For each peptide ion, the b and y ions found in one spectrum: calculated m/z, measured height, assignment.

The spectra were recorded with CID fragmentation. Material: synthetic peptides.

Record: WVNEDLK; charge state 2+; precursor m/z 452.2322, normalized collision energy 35
147.113 6 y1
260.197 45 y2
286.155 29 b2
359.193 3 y6^2+
375.224 3 y3
400.198 3 b3
504.266 5 y4
618.309 100 y5
644.267 40 b5
717.378 12 y6
757.352 3 b6

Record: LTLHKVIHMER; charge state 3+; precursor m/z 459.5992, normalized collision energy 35
152.584 2 y2^2+
175.119 5 y1
215.139 9 b2
233.145 2 b4^2+
286.634 15 y4^2+
304.162 4 y2
343.176 5 y5^2+
346.726 3 b6^2+
392.710 10 y6^2+
403.268 9 b7^2+
435.202 21 y3
465.282 2 b4
471.798 7 b8^2+
525.287 64 y8^2+
537.318 3 b9^2+
572.261 22 y4
581.829 100 y9^2+
593.377 5 b5
601.839 6 b10^2+
632.353 41 y10^2+
685.345 12 y5
692.445 5 b6
784.413 10 y6
805.529 3 b7
912.508 7 y7

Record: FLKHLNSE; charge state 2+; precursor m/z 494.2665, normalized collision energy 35
148.060 3 y1
235.092 28 y2
261.160 25 b2
320.202 5 b5^2+
349.135 14 y3
364.190 8 y6^2+
377.224 16 b6^2+
389.255 9 b3
420.732 59 y7^2+
462.219 14 y4
526.314 5 b4
599.278 25 y5
639.398 36 b5
727.373 100 y6
753.441 28 b6
840.473 11 b7

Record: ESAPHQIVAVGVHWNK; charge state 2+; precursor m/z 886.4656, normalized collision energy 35
447.235 14 y3
522.231 6 b5
584.294 29 y4
594.822 3 b12^2+
650.289 17 b6
663.352 6 b13^2+
683.362 11 y5
694.383 14 y12^2+
740.384 100 y6
742.910 94 y13^2+
756.391 9 b14^2+
763.373 26 b7
778.428 20 y14^2+
813.413 31 b15^2+
821.944 40 y15^2+
839.452 26 y7
862.442 29 b8
910.489 57 y8
933.479 17 b9
1009.558 60 y9
1032.547 46 b10
1089.569 11 b11
1122.642 43 y10
1188.637 29 b12
1250.700 26 y11
1325.696 11 b13
1387.759 9 y12
1484.812 3 y13
1511.775 9 b14

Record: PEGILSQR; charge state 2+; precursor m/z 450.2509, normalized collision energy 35
175.119 2 y1
227.103 31 b2
284.124 11 b3
303.178 3 y2
308.692 6 y5^2+
390.210 27 y3
397.208 24 b4
503.294 63 y4
510.292 9 b5
616.378 7 y5
673.399 100 y6
725.383 2 b7
802.442 18 y7

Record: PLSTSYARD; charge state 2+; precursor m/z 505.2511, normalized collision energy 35
211.144 20 b2
290.146 2 y2
298.176 7 b3
361.183 5 y3
399.224 3 b4
400.183 3 y7^2+
438.732 19 b8^2+
456.725 1 y8^2+
486.256 4 b5
524.246 11 y4
611.278 16 y5
649.319 2 b6
712.326 17 y6
799.358 100 y7
912.442 11 y8

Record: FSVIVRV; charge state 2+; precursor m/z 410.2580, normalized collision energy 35
235.108 51 b2
274.187 9 y2
293.208 13 y5^2+
334.176 10 b3
336.724 2 y6^2+
351.719 30 b6^2+
373.256 45 y3
447.260 14 b4
486.340 81 y4
546.329 3 b5
585.408 100 y5
672.440 14 y6
702.430 8 b6

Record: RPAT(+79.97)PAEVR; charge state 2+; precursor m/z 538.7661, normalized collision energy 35
175.119 3 y1
237.637 1 y4^2+
254.161 35 b2
274.187 21 y2
325.198 2 b3
376.671 3 y6^2+
402.176 2 b7^2+
403.230 2 y3
412.189 1 y7^2+
451.710 3 b8^2+
460.716 3 y8^2+
474.267 3 y4
506.212 100 b4
571.320 42 y5
603.265 1 b5
752.334 8 y6
803.345 8 b7
823.371 26 y7
902.413 1 b8
920.424 1 y8

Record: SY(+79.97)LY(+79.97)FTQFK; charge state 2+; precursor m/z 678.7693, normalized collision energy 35
262.147 2 y4^2+
294.181 8 y2
331.069 32 b2
422.240 4 y3
444.153 13 b3
457.196 3 y6^2+
513.738 5 y7^2+
523.287 19 y4
635.253 27 y8^2+
670.356 100 y5
687.183 7 b4
834.251 10 b5
913.386 28 y6
935.299 3 b6
1026.470 62 y7
1063.357 5 b7
1210.426 13 b8